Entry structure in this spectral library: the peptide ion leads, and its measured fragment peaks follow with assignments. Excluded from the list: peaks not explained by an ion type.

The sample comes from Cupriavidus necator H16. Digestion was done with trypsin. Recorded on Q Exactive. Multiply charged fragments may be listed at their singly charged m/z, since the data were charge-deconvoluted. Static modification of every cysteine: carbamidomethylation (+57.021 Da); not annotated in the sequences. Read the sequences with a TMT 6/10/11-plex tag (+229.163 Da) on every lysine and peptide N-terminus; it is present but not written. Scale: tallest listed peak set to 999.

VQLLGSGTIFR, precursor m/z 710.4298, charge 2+
MZ=112.088|INT=18 = imm R-NH3
MZ=120.082|INT=75 = imm F
MZ=158.093|INT=40 = y1-NH3
MZ=175.120|INT=178 = y1
MZ=214.156|INT=11 = int. QL-CO
MZ=230.171|INT=299 = cleaved tag
MZ=242.151|INT=13 = int. QL
MZ=301.245|INT=127 = a1
MZ=305.162|INT=65 = y2-NH3
MZ=322.189|INT=27 = y2
MZ=329.240|INT=157 = b1
MZ=418.247|INT=12 = y3-NH3
MZ=429.304|INT=17 = a2
MZ=457.299|INT=144 = b2
MZ=542.388|INT=29 = a3
MZ=570.383|INT=101 = b3
MZ=593.341|INT=14 = y5
MZ=680.373|INT=14 = y6
MZ=683.467|INT=83 = b4
MZ=737.395|INT=80 = y7
MZ=740.488|INT=47 = b5
MZ=827.521|INT=25 = b6
MZ=850.479|INT=80 = y8
MZ=866.531|INT=19 = b7-H2O
MZ=884.540|INT=39 = b7
MZ=957.594|INT=22 = a8
MZ=963.563|INT=71 = y9
MZ=967.578|INT=35 = b8-H2O
MZ=985.589|INT=97 = b8
MZ=1070.677|INT=11 = a9
MZ=1073.614|INT=16 = y10-H2O
MZ=1074.599|INT=29 = y10-NH3
MZ=1080.664|INT=16 = b9-H2O
MZ=1091.622|INT=148 = y10
MZ=1098.674|INT=24 = b9
MZ=1419.855|INT=999 = precursor
Estimated confidence: 0.99

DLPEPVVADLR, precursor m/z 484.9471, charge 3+
MZ=102.056|INT=54 = imm E
MZ=112.088|INT=53 = imm R-NH3
MZ=158.093|INT=96 = y1-NH3
MZ=169.135|INT=369 = int. PV-CO
MZ=175.120|INT=346 = y1
MZ=197.130|INT=189 = int. PV
MZ=227.104|INT=43 = int. PE
MZ=230.172|INT=574 = cleaved tag
MZ=271.177|INT=83 = y2-NH3
MZ=286.141|INT=48 = int. VAD
MZ=288.205|INT=999 = y2
MZ=296.199|INT=76 = int. PVV
MZ=345.199|INT=368 = b1
MZ=403.232|INT=42 = y3
MZ=430.289|INT=187 = a2
MZ=458.283|INT=888 = b2
MZ=474.269|INT=135 = y4
MZ=555.336|INT=157 = b3
MZ=573.338|INT=420 = y5
MZ=656.384|INT=205 = a4
MZ=672.407|INT=151 = y6
MZ=684.379|INT=653 = b4
MZ=769.459|INT=223 = y7
MZ=880.497|INT=52 = b6
Estimated confidence: 0.99

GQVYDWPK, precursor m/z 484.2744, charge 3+
MZ=136.077|INT=397 = imm Y
MZ=159.093|INT=999 = imm W
MZ=230.172|INT=260 = cleaved tag
MZ=237.170|INT=219 = y2^2+
MZ=279.099|INT=50 = int. YD
MZ=287.194|INT=75 = b1
MZ=376.278|INT=358 = y1
MZ=387.258|INT=87 = a2
MZ=415.253|INT=358 = b2
MZ=473.331|INT=768 = y2
MZ=486.327|INT=140 = a3
MZ=497.294|INT=12 = b3-NH3
MZ=514.322|INT=279 = b3
MZ=642.385|INT=17 = y3-NH3
MZ=659.410|INT=28 = y3
MZ=677.385|INT=72 = b4
MZ=774.439|INT=15 = y4
MZ=792.412|INT=469 = b5
MZ=950.497|INT=14 = a6
MZ=978.493|INT=12 = b6
Estimated confidence: 0.99

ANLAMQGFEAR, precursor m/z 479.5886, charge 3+
MZ=101.072|INT=149 = imm Q
MZ=102.056|INT=99 = imm E
MZ=104.054|INT=527 = imm M
MZ=112.088|INT=300 = imm R-NH3
MZ=120.082|INT=423 = imm F
MZ=158.093|INT=182 = y1-NH3
MZ=175.120|INT=593 = y1
MZ=177.103|INT=146 = int. GF-CO
MZ=205.098|INT=89 = int. GF
MZ=229.130|INT=100 = y2-NH3
MZ=230.171|INT=815 = cleaved tag
MZ=246.157|INT=395 = y2
MZ=273.214|INT=136 = a1
MZ=301.209|INT=151 = b1
MZ=375.200|INT=100 = y3
MZ=387.257|INT=85 = a2
MZ=415.252|INT=954 = b2
MZ=500.341|INT=406 = a3
MZ=522.269|INT=92 = y4
MZ=528.336|INT=999 = b3
MZ=571.378|INT=126 = a4
MZ=579.290|INT=509 = y5
MZ=599.373|INT=804 = b4
MZ=689.339|INT=122 = y6-H2O
MZ=690.322|INT=193 = y6-NH3
MZ=707.349|INT=257 = y6
MZ=730.414|INT=79 = b5
MZ=838.388|INT=244 = y7
Estimated confidence: 0.99

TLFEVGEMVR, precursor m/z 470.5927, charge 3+
MZ=102.056|INT=230 = imm E
MZ=104.054|INT=114 = imm M
MZ=120.082|INT=999 = imm F
MZ=158.094|INT=89 = y1-NH3
MZ=175.120|INT=352 = y1
MZ=230.171|INT=718 = cleaved tag
MZ=257.162|INT=72 = y2-NH3
MZ=318.112|INT=82 = int. GEM
MZ=331.219|INT=251 = b1
MZ=405.231|INT=129 = y3
MZ=444.304|INT=374 = b2
MZ=534.273|INT=71 = y4
MZ=591.295|INT=461 = y5
MZ=591.371|INT=299 = b3
MZ=690.362|INT=147 = y6
MZ=692.420|INT=95 = a4
MZ=720.414|INT=386 = b4
Estimated confidence: 0.99